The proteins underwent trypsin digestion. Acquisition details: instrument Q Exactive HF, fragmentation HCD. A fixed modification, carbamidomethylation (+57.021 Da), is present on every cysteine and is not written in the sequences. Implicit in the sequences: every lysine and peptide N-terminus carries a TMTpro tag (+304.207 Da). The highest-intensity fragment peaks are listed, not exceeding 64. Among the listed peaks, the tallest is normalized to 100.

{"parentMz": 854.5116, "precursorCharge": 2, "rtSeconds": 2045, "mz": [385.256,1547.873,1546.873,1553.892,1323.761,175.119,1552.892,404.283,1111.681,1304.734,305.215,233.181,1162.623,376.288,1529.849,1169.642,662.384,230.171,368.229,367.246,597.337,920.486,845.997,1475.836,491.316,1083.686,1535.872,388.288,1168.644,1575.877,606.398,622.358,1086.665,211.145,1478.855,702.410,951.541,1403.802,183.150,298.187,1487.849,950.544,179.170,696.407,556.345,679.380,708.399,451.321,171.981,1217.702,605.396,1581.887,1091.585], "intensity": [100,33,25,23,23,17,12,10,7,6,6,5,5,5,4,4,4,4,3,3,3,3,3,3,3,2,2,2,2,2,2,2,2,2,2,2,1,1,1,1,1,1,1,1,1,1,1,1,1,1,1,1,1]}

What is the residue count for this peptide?
It has 10 residues.

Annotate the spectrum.
y1 175.12, int. PL-CO 183.15, int. PL 211.15, whole tag 305.22, y3-H2O 367.25, y3-NH3 368.23, a1 376.29, y3 385.26, b1 404.28, b2 491.32, b5++ 556.35, y5 597.34, b3 622.36, b7++ 662.38, b4 679.38, int. GKPD 702.41, precursor-NH3++ 846.00, a5 1083.69, y7 1086.67, b5 1111.68, y8 1217.70, y9 1304.73, b7 1323.76

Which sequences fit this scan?
VSMGKPDPLR
Estimated probability: 99%

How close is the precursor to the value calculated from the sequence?
Calc. m/z 854.5072, error +5.1 ppm.

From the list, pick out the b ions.
b1, b2, b3, b4, b5 and b7.

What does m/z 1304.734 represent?
m/z 1304.734 is due to y9, that is, the last 9 residues (SMGKPDPLR), charge 1+.